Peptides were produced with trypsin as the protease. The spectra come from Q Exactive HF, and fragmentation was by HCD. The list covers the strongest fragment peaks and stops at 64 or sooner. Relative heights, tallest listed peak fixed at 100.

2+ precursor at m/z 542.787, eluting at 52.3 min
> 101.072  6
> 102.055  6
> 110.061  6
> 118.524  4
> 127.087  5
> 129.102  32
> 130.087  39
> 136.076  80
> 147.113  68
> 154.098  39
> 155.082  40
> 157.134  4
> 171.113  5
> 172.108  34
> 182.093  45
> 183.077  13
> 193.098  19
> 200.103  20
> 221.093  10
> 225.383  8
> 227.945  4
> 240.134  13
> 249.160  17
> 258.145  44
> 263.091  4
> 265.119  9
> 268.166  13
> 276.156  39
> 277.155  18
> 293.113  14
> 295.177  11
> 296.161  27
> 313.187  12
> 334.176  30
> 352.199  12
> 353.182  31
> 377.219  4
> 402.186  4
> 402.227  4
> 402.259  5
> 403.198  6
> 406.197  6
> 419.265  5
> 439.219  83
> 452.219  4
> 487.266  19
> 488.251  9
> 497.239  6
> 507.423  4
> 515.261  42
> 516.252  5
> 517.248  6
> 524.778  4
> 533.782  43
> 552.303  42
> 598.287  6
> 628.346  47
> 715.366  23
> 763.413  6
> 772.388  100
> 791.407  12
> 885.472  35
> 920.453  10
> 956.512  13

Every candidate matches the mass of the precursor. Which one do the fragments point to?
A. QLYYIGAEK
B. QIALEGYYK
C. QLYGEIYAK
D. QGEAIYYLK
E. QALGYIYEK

QALGYIYEK, labeled E.

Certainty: very high, 99%
Peak labels:
147.113 y1
276.156 y2
439.219 y3
552.303 y4
715.366 y5
772.388 y6
885.472 y7
956.512 y8
200.103 b2
313.187 b3
129.102 y1-18
130.087 y1-17
258.145 y2-18
182.093 b2-18
183.077 b2-17
295.177 b3-18
296.161 b3-17
352.199 b4-18
353.182 b4-17
515.261 b5-18
628.346 b6-18
791.407 b7-18
920.453 b8-18
101.072 a1
172.108 a2
533.782 prec-18^2
171.113 internal-LG
193.098 internal-GY-28
221.093 internal-GY
249.160 internal-YI-28
265.119 internal-YE-28
277.155 internal-YI
293.113 internal-YE
334.176 internal-LGY
406.197 internal-IYE
497.239 internal-GYIY
102.055 immonium E
136.076 immonium Y